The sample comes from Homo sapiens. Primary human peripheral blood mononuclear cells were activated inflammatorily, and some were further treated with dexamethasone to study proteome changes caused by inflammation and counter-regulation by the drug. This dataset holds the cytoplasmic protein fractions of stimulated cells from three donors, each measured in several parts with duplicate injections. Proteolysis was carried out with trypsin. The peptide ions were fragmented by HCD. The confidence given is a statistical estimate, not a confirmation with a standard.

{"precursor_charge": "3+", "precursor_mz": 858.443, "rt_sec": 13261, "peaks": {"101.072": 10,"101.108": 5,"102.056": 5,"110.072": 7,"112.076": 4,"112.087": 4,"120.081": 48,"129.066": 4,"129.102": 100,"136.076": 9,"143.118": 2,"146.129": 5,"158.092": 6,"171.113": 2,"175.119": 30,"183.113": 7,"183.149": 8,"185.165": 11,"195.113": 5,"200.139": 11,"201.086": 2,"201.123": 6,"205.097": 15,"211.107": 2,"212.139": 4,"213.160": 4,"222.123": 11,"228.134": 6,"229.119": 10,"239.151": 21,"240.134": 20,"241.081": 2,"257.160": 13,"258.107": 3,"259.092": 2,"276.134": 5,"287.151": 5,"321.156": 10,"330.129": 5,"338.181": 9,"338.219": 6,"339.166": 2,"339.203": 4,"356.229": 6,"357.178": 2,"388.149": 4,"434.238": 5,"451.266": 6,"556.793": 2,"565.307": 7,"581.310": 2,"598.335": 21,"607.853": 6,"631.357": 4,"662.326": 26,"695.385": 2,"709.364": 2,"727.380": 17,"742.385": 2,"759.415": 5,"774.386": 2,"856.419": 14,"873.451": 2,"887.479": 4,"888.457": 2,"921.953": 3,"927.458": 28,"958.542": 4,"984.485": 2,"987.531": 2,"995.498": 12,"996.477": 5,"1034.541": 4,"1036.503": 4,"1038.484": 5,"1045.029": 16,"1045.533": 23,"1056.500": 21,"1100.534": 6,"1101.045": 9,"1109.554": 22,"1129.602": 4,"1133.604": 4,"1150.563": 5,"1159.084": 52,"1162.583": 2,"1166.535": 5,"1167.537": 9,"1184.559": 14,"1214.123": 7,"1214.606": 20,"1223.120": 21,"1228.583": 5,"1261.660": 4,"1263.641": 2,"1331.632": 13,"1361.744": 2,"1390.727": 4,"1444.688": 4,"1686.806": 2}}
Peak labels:
* 101.072 = imm. Q
* 101.108 = a1
* 102.056 = imm. E
* 112.087 = imm. R-NH3
* 120.081 = b2-H2O(2+)
* 136.076 = imm. Y
* 158.092 = y1-NH3
* 175.119 = y1
* 200.139 = internal QV-CO
* 201.086 = internal EA
* 201.123 = internal VE-CO
* 211.107 = internal VE-H2O
* 228.134 = internal QV
* 229.119 = internal VE
* 239.151 = b2-H2O
* 240.134 = b2-NH3
* 241.081 = internal EE-H2O
* 257.160 = b2
* 258.107 = internal QE
* 259.092 = internal EE
* 276.134 = internal FQ
* 321.156 = y2-NH3
* 330.129 = internal EAE
* 338.181 = y2
* 338.219 = b3-H2O
* 339.166 = internal QVE-H2O
* 339.203 = b3-NH3
* 356.229 = b3
* 357.178 = internal QVE
* 434.238 = y3-NH3
* 451.266 = y3
* 556.793 = b9-NH3(2+)
* 565.307 = b9(2+)
* 581.310 = y4-NH3
* 598.335 = y4
* 695.385 = b11(2+)
* 709.364 = y5-H2O
* 727.380 = y5
* 759.415 = b12(2+)
* 856.419 = y6
* 921.953 = y14(2+)
* 927.458 = y7
* 995.498 = y15(2+)
* 1036.503 = y16-NH3(2+)
* 1038.484 = y8-H2O
* 1045.029 = y16(2+)
* 1045.533 = y16(2+) iso1
* 1056.500 = y8
* 1100.534 = y17-H2O(2+)
* 1101.045 = y17-NH3(2+)
* 1109.554 = y17(2+)
* 1129.602 = b9
* 1150.563 = y18-NH3(2+)
* 1159.084 = y18(2+)
* 1166.535 = y9-H2O
* 1167.537 = y9-NH3
* 1184.559 = y9
* 1214.123 = y19-H2O(2+)
* 1214.606 = y19-NH3(2+)
* 1223.120 = y19(2+)
* 1331.632 = y10
* 1686.806 = y13
Hits:
1. KQVEVFRQNLFQEAEEFLYR [secure, 99%]
Calculated mass: 2572.3074 Da
Share of listed intensity explained: 69%
Cleavages seen: 18 of 19
Species: Homo sapiens
Observed mass: 2572.307 Da
Order not shown by the fragments: Q8-N9